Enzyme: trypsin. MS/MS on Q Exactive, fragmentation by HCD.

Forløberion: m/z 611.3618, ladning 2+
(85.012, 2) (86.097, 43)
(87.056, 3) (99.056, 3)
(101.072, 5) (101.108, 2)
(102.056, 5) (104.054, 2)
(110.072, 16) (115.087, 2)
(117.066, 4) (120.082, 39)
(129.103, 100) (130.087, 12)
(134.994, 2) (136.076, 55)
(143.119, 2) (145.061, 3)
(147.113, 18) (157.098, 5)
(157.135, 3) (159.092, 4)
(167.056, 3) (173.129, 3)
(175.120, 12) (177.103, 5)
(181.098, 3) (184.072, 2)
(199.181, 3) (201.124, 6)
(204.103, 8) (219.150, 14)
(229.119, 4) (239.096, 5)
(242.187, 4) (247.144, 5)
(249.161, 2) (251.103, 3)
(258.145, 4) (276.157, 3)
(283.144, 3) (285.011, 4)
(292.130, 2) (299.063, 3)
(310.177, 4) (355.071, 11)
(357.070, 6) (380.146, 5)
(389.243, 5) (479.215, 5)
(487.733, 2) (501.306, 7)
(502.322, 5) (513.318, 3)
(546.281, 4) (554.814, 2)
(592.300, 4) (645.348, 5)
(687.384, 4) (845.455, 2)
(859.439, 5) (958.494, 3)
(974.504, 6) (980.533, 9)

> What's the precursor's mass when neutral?
It is 1220.709 Da, since (m/z − 1.00728) × 2 gives that value.

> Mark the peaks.
  147.11 y1 +K
  276.16 y2 +E
  389.24 y3 +L
  502.32 y4 +L
  980.53 y8
  554.81 y9(2+) +K
  242.19 b2 +IK
  129.10 y1-H2O
  130.09 y1-NH3
  258.15 y2-H2O
  380.15 internal-SYE
  479.22 internal-SYEV
  86.10 L/I immonium
  101.11 K immonium
  102.06 E immonium
  136.08 Y immonium

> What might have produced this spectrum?
IKSYEVLLEK, high, 99%

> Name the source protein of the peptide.
Sulfate adenylyltransferase (sat, Q1Q354, Kuenenia stuttgartiensis), residues 240 to 249.

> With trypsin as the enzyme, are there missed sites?
Total missed: 1 (after K2).